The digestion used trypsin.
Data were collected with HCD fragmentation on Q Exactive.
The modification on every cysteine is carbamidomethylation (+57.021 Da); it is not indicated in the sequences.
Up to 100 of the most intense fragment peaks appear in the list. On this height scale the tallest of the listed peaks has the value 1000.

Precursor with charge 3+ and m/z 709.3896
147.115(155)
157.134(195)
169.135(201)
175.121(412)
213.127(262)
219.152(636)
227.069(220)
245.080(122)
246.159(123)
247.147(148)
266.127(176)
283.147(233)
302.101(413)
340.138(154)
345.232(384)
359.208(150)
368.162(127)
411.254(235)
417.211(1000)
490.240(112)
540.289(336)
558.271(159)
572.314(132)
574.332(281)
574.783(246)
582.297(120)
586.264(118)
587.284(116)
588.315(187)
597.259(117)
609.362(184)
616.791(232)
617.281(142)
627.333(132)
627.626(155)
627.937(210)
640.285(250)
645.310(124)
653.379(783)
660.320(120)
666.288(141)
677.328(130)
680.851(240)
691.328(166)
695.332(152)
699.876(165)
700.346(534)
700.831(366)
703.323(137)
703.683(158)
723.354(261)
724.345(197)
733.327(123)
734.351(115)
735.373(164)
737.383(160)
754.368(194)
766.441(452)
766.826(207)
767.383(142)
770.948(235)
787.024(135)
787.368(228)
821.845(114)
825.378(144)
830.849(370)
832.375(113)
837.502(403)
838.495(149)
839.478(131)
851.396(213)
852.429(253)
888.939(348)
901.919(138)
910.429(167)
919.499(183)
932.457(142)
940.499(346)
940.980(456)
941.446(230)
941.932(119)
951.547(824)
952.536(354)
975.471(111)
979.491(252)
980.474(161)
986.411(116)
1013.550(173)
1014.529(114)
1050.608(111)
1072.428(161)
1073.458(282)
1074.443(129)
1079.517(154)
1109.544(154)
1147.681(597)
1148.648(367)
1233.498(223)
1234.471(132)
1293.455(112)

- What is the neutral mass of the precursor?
  2125.147 Da; that is (m/z − 1.00728) times 3.

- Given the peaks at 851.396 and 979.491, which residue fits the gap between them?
  The two peaks differ by 128.095; this matches lysine (K), residue mass 128.095.

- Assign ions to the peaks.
  175.121  y1
219.152  a2
247.147  b2
411.254  y3
490.240  b8(2+)
540.289  y4
558.271  a5
574.332  y10(2+)
586.264  b5
588.315  b10(2+)
645.310  b11(2+)
653.379  y5
680.851  b12(2+)
737.383  b13(2+)
770.948  y13(2+)
837.502  y7
839.478  y14(2+)
851.396  b7
940.499  y16(2+)
951.547  y8
979.491  b8
1050.608  y9
1147.681  y10

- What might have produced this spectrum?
  FVDSHHQKPVNAIIEHVR, 0.99

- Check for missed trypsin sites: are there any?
  The peptide contains none.

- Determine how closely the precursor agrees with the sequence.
  The mass error is +13.6 ppm, as the calculated m/z is 709.3800.

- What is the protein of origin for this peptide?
  Staphylococcal nuclease domain-containing protein 1 (SND1, Q7KZF4), residues 186 to 203.

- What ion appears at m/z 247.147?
  The peak at m/z 247.147 is assigned to b2, which represents the first 2 residues (FV), charge 1+.